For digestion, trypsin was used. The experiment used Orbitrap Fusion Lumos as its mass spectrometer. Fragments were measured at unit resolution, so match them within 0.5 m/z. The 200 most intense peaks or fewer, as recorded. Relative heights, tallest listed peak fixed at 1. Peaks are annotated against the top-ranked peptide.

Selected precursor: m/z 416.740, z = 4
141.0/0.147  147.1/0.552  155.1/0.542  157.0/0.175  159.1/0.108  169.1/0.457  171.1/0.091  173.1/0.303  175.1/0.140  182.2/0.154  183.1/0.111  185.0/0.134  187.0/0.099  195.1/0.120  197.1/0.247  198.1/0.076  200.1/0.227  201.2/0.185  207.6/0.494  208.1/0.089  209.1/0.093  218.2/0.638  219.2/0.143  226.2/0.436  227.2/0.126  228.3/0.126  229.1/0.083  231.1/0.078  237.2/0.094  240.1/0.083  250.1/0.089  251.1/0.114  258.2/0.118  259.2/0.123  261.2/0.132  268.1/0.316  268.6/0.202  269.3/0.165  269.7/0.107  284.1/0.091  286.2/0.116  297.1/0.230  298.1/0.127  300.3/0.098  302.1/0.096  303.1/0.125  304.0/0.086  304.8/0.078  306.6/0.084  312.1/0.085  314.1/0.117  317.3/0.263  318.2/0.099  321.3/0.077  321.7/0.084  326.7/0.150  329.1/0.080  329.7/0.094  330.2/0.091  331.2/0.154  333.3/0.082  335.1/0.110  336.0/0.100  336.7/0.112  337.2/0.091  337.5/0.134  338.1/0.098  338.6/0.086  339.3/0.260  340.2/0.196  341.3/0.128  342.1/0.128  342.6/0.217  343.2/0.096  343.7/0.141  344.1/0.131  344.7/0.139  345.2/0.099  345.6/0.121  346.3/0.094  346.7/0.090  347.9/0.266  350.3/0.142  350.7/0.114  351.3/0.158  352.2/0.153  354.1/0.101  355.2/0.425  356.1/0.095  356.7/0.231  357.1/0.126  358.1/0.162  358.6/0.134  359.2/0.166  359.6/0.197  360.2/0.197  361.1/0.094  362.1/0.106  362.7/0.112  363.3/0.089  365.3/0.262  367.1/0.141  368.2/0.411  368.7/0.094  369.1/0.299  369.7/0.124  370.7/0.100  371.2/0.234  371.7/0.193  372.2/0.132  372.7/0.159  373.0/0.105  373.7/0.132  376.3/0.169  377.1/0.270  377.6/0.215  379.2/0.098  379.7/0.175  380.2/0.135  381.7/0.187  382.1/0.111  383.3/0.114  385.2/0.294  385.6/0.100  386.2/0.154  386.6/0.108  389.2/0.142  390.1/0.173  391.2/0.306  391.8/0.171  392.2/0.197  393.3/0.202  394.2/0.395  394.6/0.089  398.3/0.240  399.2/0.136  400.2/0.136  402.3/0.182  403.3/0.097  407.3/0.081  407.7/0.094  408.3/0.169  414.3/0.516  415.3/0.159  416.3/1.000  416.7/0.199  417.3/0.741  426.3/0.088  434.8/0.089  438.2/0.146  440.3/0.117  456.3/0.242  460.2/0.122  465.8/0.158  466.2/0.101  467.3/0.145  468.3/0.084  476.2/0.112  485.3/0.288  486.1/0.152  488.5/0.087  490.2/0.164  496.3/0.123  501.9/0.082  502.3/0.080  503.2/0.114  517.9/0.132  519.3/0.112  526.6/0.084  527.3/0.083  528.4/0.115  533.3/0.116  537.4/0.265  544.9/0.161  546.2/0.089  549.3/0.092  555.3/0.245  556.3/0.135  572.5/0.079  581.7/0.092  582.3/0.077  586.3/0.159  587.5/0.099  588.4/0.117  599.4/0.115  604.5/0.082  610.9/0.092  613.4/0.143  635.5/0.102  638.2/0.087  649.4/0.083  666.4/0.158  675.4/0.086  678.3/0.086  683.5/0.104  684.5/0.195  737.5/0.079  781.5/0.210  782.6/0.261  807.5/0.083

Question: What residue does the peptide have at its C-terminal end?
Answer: Lysine, K.

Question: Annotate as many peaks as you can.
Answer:
147.1 → y1
218.2 → y2
317.3 → y3
414.3 → y4
485.3 → y5
613.4 → y6
684.5 → y7
781.5 → y8
391.2 → y8^2
200.1 → y2-H2O
173.1 → a2
415.3 → y4+i

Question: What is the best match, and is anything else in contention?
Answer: EAPKEEAKPAKAPVAK - 99%

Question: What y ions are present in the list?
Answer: y1, y2, y3, y4, y5, y6, y7 and y8.